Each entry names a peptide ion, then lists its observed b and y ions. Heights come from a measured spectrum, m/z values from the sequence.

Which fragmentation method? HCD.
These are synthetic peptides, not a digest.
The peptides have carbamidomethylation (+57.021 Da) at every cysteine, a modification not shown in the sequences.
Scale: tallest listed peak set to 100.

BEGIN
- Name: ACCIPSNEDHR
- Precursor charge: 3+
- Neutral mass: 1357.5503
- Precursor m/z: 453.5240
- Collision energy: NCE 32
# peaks
967.459 -- 2 = y8; 854.375 -- 100 = y7;
757.322 -- 34 = y6; 670.290 -- 19 = y5;
644.264 -- 1 = y10 2+; 602.242 -- 1 = b5;
564.249 -- 1 = y9 2+; 556.247 -- 11 = y4;
505.190 -- 5 = b4; 484.233 -- 6 = y8 2+;
427.691 -- 72 = y7 2+; 427.205 -- 10 = y3;
392.106 -- 16 = b3; 379.165 -- 6 = y6 2+;
335.649 -- 3 = y5 2+; 312.178 -- 98 = y2;
278.627 -- 1 = y4 2+; 232.075 -- 28 = b2;
214.106 -- 2 = y3 2+; 175.119 -- 17 = y1;
156.593 -- 3 = y2 2+
END

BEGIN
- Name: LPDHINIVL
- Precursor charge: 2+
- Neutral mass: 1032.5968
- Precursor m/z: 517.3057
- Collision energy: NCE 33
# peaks
920.520 -- 1 = y8; 902.509 -- 9 = b8;
803.441 -- 86 = b7; 690.357 -- 100 = b6;
576.314 -- 11 = b5; 463.230 -- 14 = b4;
451.758 -- 1 = b8 2+; 402.224 -- 5 = b7 2+;
345.682 -- 33 = b6 2+; 326.171 -- 1 = b3;
288.661 -- 1 = b5 2+; 231.170 -- 14 = y2;
211.144 -- 1 = b2; 132.102 -- 19 = y1
END

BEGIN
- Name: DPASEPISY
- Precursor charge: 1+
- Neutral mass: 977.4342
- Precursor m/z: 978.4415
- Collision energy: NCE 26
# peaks
863.415 -- 1 = y8; 797.368 -- 10 = b8;
766.362 -- 1 = y7; 710.336 -- 16 = b7;
695.325 -- 2 = y6; 608.293 -- 6 = y5;
597.251 -- 9 = b6; 500.199 -- 32 = b5;
479.250 -- 100 = y4; 382.197 -- 2 = y3;
371.156 -- 9 = b4; 284.124 -- 12 = b3;
269.113 -- 9 = y2; 213.087 -- 4 = b2;
182.081 -- 1 = y1
END

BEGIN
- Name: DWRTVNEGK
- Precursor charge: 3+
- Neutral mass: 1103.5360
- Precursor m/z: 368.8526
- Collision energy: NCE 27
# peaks
803.437 -- 1 = y7; 772.374 -- 5 = b6;
658.331 -- 14 = b5; 647.336 -- 5 = y6;
559.262 -- 44 = b4; 546.288 -- 8 = y5;
495.262 -- 38 = y8 2+; 458.215 -- 21 = b3;
447.220 -- 71 = y4; 402.222 -- 100 = y7 2+;
333.177 -- 19 = y3; 302.114 -- 9 = b2;
280.135 -- 9 = b4 2+; 229.611 -- 5 = b3 2+;
224.114 -- 2 = y4 2+; 204.134 -- 69 = y2;
147.113 -- 24 = y1
END

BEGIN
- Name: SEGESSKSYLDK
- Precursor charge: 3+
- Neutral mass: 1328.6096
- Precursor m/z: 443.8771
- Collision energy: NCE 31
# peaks
927.478 -- 13 = y8; 840.446 -- 4 = y7;
753.414 -- 7 = y6; 625.319 -- 17 = y5;
621.796 -- 14 = y11 2+; 557.275 -- 100 = y10 2+;
538.287 -- 7 = y4; 528.764 -- 6 = y9 2+;
464.243 -- 19 = y8 2+; 420.727 -- 4 = y7 2+;
375.224 -- 6 = y3; 274.103 -- 5 = b3;
262.140 -- 16 = y2; 217.082 -- 25 = b2;
147.113 -- 30 = y1
END

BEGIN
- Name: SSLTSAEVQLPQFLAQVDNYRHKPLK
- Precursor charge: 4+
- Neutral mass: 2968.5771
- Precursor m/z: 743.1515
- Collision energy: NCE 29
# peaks
1147.642 -- 3 = y19 2+; 1098.108 -- 9 = y18 2+;
1055.611 -- 2 = y8; 1034.078 -- 13 = y17 2+;
1016.526 -- 7 = b10; 977.536 -- 100 = y16 2+;
929.010 -- 8 = y15 2+; 903.442 -- 10 = b9;
894.817 -- 2 = y23 3+; 864.981 -- 20 = y14 2+;
832.124 -- 1 = y21 3+; 791.447 -- 15 = y13 2+;
775.383 -- 6 = b8; 765.430 -- 1 = y19 3+;
734.905 -- 22 = y12 2+; 699.386 -- 11 = y11 2+;
689.721 -- 7 = y17 3+; 676.315 -- 9 = b7;
652.027 -- 53 = y16 3+; 635.357 -- 2 = y10 2+;
585.823 -- 1 = y9 2+; 547.272 -- 3 = b6;
528.309 -- 2 = y8 2+; 485.345 -- 1 = y4;
476.235 -- 2 = b5; 389.203 -- 6 = b4;
357.250 -- 8 = y3; 288.155 -- 3 = b3;
175.071 -- 5 = b2; 147.113 -- 1 = y1
END